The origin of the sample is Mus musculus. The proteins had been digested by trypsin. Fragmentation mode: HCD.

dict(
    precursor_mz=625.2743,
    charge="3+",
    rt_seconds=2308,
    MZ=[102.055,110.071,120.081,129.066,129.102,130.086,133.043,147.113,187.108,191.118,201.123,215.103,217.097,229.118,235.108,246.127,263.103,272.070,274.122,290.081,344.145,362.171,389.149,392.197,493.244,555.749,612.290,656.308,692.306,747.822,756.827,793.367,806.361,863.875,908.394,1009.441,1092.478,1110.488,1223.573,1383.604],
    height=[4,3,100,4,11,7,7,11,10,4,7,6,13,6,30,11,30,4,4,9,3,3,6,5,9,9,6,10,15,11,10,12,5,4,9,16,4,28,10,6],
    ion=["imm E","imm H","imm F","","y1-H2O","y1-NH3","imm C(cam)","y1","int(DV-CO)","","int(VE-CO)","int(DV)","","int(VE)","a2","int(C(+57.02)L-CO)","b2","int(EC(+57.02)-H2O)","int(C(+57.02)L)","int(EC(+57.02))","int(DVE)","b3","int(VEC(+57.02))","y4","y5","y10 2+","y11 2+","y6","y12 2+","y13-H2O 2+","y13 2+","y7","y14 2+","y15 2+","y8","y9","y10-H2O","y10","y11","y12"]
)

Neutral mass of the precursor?
Neutral mass: 1872.801 Da; formula: (m/z − 1.00728) × 3.

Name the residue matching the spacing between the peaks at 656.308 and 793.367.
The difference is 137.059, which corresponds to histidine (H), residue mass 137.059.

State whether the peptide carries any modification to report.
Yes, specifically carbamidomethylation on C5.

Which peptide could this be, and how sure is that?
1. FDVEC(+57.02)LTTDHYTGGMK (0.99)

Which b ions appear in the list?
b2 and b3.

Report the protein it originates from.
Ceruloplasmin (Cp, Q61147), residues 690 to 705.

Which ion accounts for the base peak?
m/z 120.081 is due to imm F, that is, the immonium ion of phenylalanine.